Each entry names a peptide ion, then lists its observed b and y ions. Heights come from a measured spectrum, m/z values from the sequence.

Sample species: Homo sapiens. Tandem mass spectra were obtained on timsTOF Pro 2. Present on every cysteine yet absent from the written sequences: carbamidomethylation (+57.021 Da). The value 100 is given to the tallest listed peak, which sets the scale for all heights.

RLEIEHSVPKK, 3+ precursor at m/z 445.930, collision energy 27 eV
372.261 55 y3
389.714 17 b6++
399.235 77 b3
433.230 74 b7++
471.329 23 y4
512.319 94 b4
590.340 39 y10++
641.362 56 b5
778.421 15 b6
865.453 100 b7
937.547 17 y8
964.521 17 b8

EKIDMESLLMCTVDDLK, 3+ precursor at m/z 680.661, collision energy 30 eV
371.229 65 b3
375.224 41 y3
425.702 17 y7++
486.256 27 b4
490.251 13 y4
491.223 36 y8++
530.273 55 b9++
547.765 64 y9++
589.319 100 y5
617.296 92 b5
690.367 15 y6
746.339 60 b6
833.371 13 b7
833.380 47 b14++
835.378 38 y14++
850.398 53 y7
891.920 97 y15++
946.455 62 b8
981.438 73 y8
1059.539 32 b9
1094.522 14 y9

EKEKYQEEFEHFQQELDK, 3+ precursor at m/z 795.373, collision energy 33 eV
375.224 16 y3
387.187 68 b3
504.266 37 y4
515.282 74 b4
522.759 100 y8++
632.325 38 y5
660.815 59 y10++
670.804 12 b10++
725.336 77 y11++
760.384 11 y6
789.857 54 y12++
907.452 48 y7
935.418 99 y14++
999.466 43 y15++
1044.511 11 y8
1063.987 38 y16++
1064.490 11 b8
1119.503 33 b17++
1211.558 22 b9
1340.600 12 b10

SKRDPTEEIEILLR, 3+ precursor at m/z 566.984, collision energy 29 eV
401.287 46 y3
472.228 96 b8++
487.262 14 b4
514.371 41 y4
593.291 58 b10++
643.414 74 y5
685.363 100 b6
742.409 41 y12++
756.498 72 y6
814.405 61 b7
885.540 43 y7
943.448 47 b8
1115.631 14 y9
1212.683 16 y10

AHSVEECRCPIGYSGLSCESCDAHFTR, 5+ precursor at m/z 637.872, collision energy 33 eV
296.135 25 b3
316.169 80 y5++
423.235 28 y3
524.246 12 b5
560.294 35 y4
565.229 53 b9++
631.331 100 y5
670.298 49 b11++
906.389 20 y7
993.421 30 y8
1129.451 14 b9
1369.526 33 y11

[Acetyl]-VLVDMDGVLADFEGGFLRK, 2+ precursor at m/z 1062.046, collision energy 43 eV
255.170 48 b2
600.306 52 b5
772.355 67 b7
871.423 42 b8
984.507 53 b9
1351.737 60 y12
1408.758 100 y13

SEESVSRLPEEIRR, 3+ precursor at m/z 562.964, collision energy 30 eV
287.177 24 y4++
346.124 60 b3
400.225 42 y6++
456.767 92 y7++
578.333 42 y9++
627.867 100 y10++
671.383 68 y11++
702.389 61 y5
735.905 60 y12++
800.426 23 y13++
1068.627 76 y8
1243.580 60 b11

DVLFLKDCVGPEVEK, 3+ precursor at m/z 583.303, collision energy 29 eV
215.103 94 b2
301.163 50 y5++
328.187 34 b3
375.224 21 y3
496.250 74 b8++
504.266 28 y4
580.784 96 y10++
601.319 61 y5
622.821 24 b11++
637.326 61 y11++
658.341 66 y6
710.861 100 y12++
767.403 86 y13++
917.440 61 y8
991.492 30 b8
1032.467 37 y9
1160.562 30 y10
1273.646 15 y11

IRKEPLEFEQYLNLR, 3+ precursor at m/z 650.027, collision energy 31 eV
288.203 24 y2
369.237 48 b6++
398.287 14 b3
402.246 44 y3
433.758 56 b7++
468.251 60 y7++
507.293 84 b8++
515.330 81 y4
527.330 13 b4
541.785 100 y8++
571.814 47 b9++
635.843 55 b10++
678.393 74 y5
711.375 27 y11++
737.467 12 b6
773.917 65 b12++
806.452 96 y6
866.509 32 b7
935.495 36 y7
1013.578 12 b8
1082.563 12 y8
1142.620 27 b9

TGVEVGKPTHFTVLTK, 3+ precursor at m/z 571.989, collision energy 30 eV
361.245 42 y3
384.716 45 b8++
387.187 50 b4
423.248 26 y7++
460.313 69 y4
486.256 9 b5
522.298 67 y9++
561.361 61 y5
577.304 45 b11++
586.345 54 y10++
614.856 100 y11++
627.828 45 b12++
664.390 40 y12++
671.372 41 b7
677.362 20 b13++
708.429 41 y6
728.912 36 y13++
733.904 41 b14++
768.425 50 b8
806.956 19 y15++
845.488 8 y7
946.536 34 y8
1043.588 53 y9
1228.705 20 y11

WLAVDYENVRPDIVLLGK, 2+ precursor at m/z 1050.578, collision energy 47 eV
300.171 15 b2
317.218 38 y3
371.208 43 b3
430.302 100 y4
470.276 40 b4
529.371 65 y5
854.535 80 y8
1010.636 18 y9
1223.747 15 y11
1352.790 15 y12
1458.701 15 b12
1515.853 15 y13
1630.880 22 y14